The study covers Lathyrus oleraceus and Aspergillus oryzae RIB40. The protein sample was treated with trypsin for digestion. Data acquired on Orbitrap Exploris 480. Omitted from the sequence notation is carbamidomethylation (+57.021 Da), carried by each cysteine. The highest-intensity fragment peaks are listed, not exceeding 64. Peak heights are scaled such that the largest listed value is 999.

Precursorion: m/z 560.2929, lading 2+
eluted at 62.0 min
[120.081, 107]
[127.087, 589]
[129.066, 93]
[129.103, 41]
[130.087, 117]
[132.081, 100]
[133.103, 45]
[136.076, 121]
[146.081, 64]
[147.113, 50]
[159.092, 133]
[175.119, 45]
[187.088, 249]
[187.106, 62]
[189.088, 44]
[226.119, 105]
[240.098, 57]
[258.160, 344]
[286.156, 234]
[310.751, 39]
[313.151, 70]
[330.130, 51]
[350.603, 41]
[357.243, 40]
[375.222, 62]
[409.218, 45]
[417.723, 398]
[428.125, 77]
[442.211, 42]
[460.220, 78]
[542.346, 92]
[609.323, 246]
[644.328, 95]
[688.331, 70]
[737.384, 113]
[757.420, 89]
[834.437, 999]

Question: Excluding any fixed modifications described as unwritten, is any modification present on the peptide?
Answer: The answer is no.

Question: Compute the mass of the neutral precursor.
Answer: Neutral mass = 2 × (m/z − 1.00728) = 1118.571 Da.

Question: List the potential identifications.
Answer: VWPQSFLDK [near certain, 99%]

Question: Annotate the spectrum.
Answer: 120.081 = immonium F, 129.103 = y1-H2O, 130.087 = y1-NH3, 147.113 = y1, 159.092 = immonium W, 226.119 = internal PQ, 258.160 = a2, 286.156 = b2, 313.151 = internal PQS, 375.222 = y3, 417.723 = y7(2+), 460.220 = internal PQSF, 609.323 = y5, 688.331 = internal PQSFLD, 737.384 = y6, 834.437 = y7